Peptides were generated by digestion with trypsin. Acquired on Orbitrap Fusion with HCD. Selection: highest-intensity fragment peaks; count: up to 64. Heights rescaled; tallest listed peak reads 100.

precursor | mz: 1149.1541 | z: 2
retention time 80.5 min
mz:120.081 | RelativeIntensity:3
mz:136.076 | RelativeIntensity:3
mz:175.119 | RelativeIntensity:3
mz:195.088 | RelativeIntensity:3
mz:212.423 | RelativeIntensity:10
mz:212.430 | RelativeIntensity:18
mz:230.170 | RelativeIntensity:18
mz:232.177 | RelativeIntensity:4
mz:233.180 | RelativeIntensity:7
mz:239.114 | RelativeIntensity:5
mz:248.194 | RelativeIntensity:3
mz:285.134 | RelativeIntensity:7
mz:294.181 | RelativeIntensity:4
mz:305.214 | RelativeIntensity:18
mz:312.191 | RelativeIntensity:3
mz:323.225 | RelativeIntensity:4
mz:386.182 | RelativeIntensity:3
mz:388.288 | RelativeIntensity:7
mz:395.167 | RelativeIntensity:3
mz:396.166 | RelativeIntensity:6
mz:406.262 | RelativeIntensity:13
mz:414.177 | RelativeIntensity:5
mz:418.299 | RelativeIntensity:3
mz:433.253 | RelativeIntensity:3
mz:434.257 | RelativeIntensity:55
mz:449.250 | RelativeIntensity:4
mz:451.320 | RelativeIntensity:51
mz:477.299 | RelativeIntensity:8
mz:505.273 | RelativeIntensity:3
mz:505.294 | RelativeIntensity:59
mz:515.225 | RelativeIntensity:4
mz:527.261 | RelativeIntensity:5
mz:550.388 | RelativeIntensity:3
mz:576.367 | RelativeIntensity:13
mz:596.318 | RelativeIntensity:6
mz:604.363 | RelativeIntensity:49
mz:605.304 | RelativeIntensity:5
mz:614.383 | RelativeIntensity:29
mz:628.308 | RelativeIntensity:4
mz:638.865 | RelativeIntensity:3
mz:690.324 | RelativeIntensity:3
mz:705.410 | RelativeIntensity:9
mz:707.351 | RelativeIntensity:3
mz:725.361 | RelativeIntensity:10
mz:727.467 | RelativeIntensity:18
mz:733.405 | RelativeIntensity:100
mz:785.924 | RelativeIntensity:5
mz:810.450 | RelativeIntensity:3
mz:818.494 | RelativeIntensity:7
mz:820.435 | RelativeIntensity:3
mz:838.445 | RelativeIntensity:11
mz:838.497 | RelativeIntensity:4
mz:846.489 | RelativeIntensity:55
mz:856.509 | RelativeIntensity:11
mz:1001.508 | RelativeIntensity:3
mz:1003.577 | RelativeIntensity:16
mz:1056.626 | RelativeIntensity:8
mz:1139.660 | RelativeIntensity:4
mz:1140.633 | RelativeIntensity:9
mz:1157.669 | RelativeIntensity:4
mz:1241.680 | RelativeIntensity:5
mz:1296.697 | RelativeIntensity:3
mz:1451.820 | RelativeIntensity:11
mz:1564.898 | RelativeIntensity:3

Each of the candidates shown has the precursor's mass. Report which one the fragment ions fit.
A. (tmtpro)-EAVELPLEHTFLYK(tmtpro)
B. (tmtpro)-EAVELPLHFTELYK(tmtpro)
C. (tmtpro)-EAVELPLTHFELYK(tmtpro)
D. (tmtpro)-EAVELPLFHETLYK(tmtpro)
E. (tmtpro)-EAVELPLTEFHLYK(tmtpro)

Answer: C
Matching the b and y ions to the spectrum gives 13 for A, 14 for B, 17 for C, 13 for D and 15 for E.

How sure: 99%
Labelled peaks: 733.405: b4, 505.294: b2, 434.257: b1, 846.489: b5, 451.320: y1, 604.363: b3, 614.383: y2, 727.467: y3, 305.214: intact tag, 1003.577: y5, 406.262: a1, 576.367: a3, 856.509: y4, 1451.820: y9, 725.361: PLTHFE internal, 1140.633: y6, 705.410: a4, 477.299: a2, 1056.626: b7, 818.494: a5, 285.134: HF internal, 396.166: HFE-H2O internal, 596.318: PLTHF internal, 527.261: HFEL internal, 239.114: TH internal, 1241.680: y7, 414.177: HFE internal, 785.924: b11(2+), 1139.660: b8-H2O, 515.225: THFE internal, 449.250: PLTH internal, 1157.669: b8, 838.497: y4-H2O, 294.181: PLT-H2O internal, 120.081: F immonium, 1564.898: y10, 386.182: THF internal, 638.865: b9-H2O(2+), 136.076: Y immonium, 312.191: PLT internal